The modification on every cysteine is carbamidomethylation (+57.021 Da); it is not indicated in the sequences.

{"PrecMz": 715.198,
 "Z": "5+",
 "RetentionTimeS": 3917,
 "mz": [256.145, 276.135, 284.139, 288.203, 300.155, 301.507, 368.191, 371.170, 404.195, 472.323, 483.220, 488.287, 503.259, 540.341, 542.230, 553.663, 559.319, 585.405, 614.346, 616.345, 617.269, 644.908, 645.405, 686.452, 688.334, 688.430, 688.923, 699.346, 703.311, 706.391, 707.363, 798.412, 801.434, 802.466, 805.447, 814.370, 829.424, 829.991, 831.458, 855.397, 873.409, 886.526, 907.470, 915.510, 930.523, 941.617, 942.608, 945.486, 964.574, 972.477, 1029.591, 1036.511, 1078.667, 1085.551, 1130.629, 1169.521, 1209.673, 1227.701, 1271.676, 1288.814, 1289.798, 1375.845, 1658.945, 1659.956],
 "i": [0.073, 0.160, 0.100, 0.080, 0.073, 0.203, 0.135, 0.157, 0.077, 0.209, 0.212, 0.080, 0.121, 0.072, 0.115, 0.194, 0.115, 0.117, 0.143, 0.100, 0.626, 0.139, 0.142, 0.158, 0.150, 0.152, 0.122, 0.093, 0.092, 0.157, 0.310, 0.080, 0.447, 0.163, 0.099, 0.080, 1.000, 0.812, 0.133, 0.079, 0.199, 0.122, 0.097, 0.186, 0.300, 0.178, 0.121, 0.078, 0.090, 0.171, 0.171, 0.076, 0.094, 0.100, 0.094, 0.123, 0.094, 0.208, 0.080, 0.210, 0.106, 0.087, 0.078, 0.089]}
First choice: RAEMEVIPAAQDYGLGVIPWSPLHGGLLGGVIKK
Estimated probability: 0.90
Runners-up: none found
Modified residues: none | Calculated mass: 3570.9385 Da | Intensity explained: 46% | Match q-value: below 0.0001 | Source protein: Aldo/keto reductase (OGH68_16035, A0ABY6I7L1) | Measured neutral mass: 3570.954 Da | Order not shown by the fragments: R1-E5, V6-I7, P8-L15, G16-V17, P19-W20, P22-L23, G25-K34
Labelled peaks:
* 368.19 = int PAAQ
* 371.17 = int PWS
* 483.22 = int PAAQD
* 553.66 = y16 3+
* 617.27 = b5
* 644.91 = y13 2+
* 645.41 = y13 2+ 13C
* 688.43 = y14 2+
* 801.43 = a7
* 829.42 = b7
* 829.99 = y16 2+
* 886.53 = y17 2+
* 941.62 = y10
* 964.57 = y19 2+
* 1078.67 = y11
* 1288.81 = y13
* 1375.85 = y14
* 1658.95 = y16
* 1659.96 = y16 13C

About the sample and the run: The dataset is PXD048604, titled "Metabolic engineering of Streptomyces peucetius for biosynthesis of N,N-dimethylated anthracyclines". Species sampled: Streptomyces peucetius subsp. caesius. Digestion protease: trypsin. Instrument: Q Exactive HF, HCD.